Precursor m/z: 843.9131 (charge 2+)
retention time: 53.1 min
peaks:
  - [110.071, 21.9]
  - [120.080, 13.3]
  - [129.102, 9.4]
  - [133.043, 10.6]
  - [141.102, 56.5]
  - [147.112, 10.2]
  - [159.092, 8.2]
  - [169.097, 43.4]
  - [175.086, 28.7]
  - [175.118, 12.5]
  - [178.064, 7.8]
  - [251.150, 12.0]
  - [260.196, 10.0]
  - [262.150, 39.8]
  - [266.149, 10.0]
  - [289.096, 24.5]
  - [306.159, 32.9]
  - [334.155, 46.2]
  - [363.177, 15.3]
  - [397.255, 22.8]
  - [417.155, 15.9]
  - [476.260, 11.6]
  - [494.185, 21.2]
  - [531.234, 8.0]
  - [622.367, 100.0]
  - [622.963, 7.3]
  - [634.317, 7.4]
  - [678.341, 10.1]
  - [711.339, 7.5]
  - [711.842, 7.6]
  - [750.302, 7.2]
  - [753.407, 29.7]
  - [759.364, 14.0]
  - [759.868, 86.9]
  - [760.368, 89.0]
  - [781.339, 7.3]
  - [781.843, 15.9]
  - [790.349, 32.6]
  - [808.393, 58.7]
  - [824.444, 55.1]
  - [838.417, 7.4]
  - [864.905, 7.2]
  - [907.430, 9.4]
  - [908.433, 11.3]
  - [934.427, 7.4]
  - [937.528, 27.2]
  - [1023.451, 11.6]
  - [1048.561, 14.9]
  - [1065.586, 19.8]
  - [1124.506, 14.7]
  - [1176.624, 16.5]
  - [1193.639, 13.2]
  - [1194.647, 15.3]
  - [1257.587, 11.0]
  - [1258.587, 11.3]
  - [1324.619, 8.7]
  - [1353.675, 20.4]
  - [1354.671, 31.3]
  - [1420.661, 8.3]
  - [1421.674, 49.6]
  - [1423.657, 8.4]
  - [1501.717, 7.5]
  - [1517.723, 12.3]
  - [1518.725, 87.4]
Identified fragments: 147.112 y1, 260.196 y2, 397.255 y3, 622.367 y5, 753.407 y6, 824.444 y7, 937.528 y8, 1065.586 y9, 1193.639 y10, 1353.675 y11, 334.155 b2, 494.185 b3, 750.302 b5, 934.427 b7, 129.102 y1-18, 1048.561 y9-17, 1176.624 y10-17, 306.159 a2, 363.177 int PQH, 417.155 int C[+57.0215]QQ, 476.260 int PQHI, 110.071 immonium H, 120.080 immonium F, 133.043 immonium C(cam), 159.092 immonium W, 1194.647 y10 isotope, 1354.671 y11 isotope
Best hit: FWC[+57.0215]QQLAMPQHIK
Match confidence: 0.99
PTMs: carbamidomethylation on C3; Formula: C77H115N21O18S2; Calculated monoisotopic mass: 1685.8170 Da; Precursor mass error: -3.2 ppm; Backbone bonds with an ion: 10 of 12; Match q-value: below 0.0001; Source protein: E3 ubiquitin-protein ligase Itchy homolog (ITCH, Q96J02); Position in protein: 537-549; Protein's organism: Homo sapiens

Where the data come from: Sample organism: Homo sapiens. The sample: strain: U2OS; material: cells; genotype: overexpression of TMEM55B-GFP; extract: GFP immunoprecipitation, gel bands. Enzyme used for proteolysis: trypsin. Fragment spectra were generated by HCD and measured on Orbitrap Fusion Lumos.